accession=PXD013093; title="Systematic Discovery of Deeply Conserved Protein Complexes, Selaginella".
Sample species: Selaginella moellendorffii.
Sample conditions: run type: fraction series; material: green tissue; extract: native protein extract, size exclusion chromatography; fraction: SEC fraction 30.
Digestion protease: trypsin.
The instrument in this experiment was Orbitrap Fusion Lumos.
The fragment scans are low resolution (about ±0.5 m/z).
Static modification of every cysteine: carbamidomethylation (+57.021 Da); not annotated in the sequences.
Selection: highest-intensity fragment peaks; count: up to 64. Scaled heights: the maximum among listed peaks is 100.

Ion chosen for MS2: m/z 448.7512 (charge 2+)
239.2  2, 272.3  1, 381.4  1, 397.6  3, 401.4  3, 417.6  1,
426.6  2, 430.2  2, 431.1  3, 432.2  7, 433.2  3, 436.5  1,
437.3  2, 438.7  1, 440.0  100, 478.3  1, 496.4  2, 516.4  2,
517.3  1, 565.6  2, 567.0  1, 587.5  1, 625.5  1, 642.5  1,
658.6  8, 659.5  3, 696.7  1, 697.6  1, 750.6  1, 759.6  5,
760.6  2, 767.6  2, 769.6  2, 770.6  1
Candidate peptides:
  HTAADLLR (99%)
Calculated monoisotopic mass: 895.4876 Da
Precursor error: +0.3 ppm
Intensity explained: 72%
Residues the ladder does not order: L6-R8
Fragment matches:
- 239.2: b2
- 401.4: y3
- 440.0: precursor-H2O(2+)
- 516.4: y4
- 517.3: y4+i
- 658.6: y6
- 659.5: y6+i
- 759.6: y7
- 760.6: y7+i